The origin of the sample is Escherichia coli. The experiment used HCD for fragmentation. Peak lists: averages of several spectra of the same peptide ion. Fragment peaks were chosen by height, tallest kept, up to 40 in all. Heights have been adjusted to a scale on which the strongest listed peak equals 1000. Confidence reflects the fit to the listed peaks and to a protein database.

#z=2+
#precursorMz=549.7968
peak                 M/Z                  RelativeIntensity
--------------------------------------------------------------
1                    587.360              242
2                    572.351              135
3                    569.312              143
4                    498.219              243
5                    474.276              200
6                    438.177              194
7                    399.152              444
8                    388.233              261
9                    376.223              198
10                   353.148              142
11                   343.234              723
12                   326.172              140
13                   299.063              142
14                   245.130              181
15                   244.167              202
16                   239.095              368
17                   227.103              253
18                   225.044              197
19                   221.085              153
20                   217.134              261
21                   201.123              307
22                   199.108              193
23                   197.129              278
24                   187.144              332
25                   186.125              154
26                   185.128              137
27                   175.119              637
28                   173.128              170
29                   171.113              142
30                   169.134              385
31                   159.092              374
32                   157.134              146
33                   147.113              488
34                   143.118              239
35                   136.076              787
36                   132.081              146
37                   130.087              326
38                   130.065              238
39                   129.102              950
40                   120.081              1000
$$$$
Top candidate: Q(-17.03)TADILMPVK
How sure: high
Close rivals: n/a
Elemental formula: C49H83N11O15S
Intensity explained: 28%
From protein: Cyclic di-GMP phosphodiesterase PdeL (pdeL, P21514)
Organism: Escherichia coli
Residues the ladder does not order: Q1-D4, P8-V9
Fragment assignments: 147.113 y1, 343.234 y3, 474.276 y4, 587.360 y5, 399.152 b4, 129.102 y1-18, 130.087 y1-17